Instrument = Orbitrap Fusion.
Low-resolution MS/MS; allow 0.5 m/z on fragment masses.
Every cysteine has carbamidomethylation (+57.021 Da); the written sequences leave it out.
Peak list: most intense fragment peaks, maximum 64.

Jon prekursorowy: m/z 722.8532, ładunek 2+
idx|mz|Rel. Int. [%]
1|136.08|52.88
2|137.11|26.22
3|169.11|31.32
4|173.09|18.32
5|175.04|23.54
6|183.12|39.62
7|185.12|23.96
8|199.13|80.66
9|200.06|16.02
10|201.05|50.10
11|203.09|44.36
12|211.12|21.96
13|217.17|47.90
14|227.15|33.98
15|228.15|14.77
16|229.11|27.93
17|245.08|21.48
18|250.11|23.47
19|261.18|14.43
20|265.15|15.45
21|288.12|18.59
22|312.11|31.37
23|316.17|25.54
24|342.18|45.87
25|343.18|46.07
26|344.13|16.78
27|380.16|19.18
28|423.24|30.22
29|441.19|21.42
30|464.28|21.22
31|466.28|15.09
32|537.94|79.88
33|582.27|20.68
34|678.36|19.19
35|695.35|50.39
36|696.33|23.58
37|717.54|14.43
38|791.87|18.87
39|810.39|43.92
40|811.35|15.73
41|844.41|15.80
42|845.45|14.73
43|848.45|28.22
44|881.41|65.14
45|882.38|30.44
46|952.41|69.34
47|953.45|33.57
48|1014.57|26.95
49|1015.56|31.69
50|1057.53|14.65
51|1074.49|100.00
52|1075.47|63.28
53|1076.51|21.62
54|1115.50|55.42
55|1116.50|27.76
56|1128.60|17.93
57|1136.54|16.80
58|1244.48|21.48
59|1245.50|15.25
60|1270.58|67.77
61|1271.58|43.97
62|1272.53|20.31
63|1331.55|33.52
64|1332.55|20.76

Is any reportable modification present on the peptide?
Yes. The peptide carries the following: a heavy SILAC label on R12.

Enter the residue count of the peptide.
12 residues.

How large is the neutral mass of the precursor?
Neutral mass = 2 × (m/z − 1.00728) = 1443.692 Da.

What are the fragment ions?
136.08: immonium Y
173.09: a2
183.12: b2-H2O
185.12: y1
201.05: b2
312.11: b3-H2O
441.19: y7^2
582.27: y4
678.36: y5-NH3
695.35: y5
696.33: y5 M+1
810.39: y6
811.35: y6 M+1
881.41: y7
882.38: y7 M+1
952.41: y8
953.45: y8 M+1
1115.50: y9
1116.50: y9 M+1
1244.48: y10
1245.50: y10 M+1
1331.55: y11
1332.55: y11 M+1

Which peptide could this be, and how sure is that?
ISEYAADIFYSR[Label:13C(6)15N(4)] (99%)

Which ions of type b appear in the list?
b2.

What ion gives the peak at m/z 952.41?
m/z 952.41 is due to y8, that is, the last 8 residues (AADIFYSR), charge 1+.

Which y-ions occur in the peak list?
y1, y4, y5, y6, y7, y8, y9, y10 and y11.

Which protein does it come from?
Ubiquitin carboxyl-terminal hydrolase 48 (USP48, Q86UV5), residues 530 to 541.